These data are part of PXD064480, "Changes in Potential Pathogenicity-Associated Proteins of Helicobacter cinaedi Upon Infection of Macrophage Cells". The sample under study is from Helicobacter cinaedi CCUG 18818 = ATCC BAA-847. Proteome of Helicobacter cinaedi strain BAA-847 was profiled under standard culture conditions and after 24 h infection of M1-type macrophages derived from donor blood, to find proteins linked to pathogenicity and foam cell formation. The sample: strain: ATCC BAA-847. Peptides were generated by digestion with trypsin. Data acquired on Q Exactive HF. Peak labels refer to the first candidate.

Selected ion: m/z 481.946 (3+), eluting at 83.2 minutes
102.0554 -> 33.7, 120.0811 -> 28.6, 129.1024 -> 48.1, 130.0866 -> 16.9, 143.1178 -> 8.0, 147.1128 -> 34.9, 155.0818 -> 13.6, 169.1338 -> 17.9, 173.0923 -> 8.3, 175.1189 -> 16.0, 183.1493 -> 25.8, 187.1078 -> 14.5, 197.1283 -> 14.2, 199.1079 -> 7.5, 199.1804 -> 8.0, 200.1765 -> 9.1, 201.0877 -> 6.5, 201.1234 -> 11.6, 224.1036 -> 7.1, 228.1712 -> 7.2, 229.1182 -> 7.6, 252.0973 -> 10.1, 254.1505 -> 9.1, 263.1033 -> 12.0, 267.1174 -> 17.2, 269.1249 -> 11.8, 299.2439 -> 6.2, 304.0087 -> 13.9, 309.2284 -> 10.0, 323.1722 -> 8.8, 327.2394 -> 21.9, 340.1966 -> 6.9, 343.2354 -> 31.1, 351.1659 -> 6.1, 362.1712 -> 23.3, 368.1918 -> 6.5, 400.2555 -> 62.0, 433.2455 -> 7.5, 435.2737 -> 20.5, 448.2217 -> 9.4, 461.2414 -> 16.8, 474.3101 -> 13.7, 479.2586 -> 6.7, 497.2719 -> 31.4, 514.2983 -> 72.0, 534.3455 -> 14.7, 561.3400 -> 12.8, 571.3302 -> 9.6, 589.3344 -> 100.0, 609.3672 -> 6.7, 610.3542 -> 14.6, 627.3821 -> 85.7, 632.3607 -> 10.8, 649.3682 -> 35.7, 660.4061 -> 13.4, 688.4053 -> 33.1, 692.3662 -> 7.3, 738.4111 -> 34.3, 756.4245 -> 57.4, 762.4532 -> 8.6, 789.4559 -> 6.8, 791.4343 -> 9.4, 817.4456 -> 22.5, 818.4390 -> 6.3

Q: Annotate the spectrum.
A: y1 +K 147.1128; y3 +PV 343.2354; y4 +G 400.2555; y5 +N 514.2983; y6 +L 627.3821; y7 +E 756.4245; b2 +KV 228.1712; b3 +V 327.2394; b4 +F 474.3101; b5 +D 589.3344; b6 +V 688.4053; b7 +E 817.4456; y1-H2O 129.1024; y1-NH3 130.0866; y5-NH3 497.2719; y6-NH3 610.3542; y7-H2O 738.4111; b3-H2O 309.2284; a2 200.1765; a3 299.2439; a5 561.3400; a6 660.4061; a7 789.4559; internal-GP 155.0818; internal-PV-CO 169.1338; internal-PV 197.1283; internal-VE-CO 201.1234; internal-VE 229.1182; internal-GPV 254.1505; internal-FD 263.1033; internal-NGP 269.1249; internal-VFD 362.1712; internal-NGPV 368.1918; internal-VVFD 461.2414; immonium E 102.0554; immonium F 120.0811

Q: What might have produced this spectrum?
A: KVVFDVELNGPVK
Match confidence: secure, 99%

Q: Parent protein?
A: YceI-like domain protein (HCBAA847_0086, A0AAI8QF86), residues 123 to 135.

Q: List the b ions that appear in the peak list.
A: b2, b3, b4, b5, b6 and b7.

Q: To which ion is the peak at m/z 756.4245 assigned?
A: At m/z 756.4245 the ion is y7, which denotes the last 7 residues (ELNGPVK), charge 1+.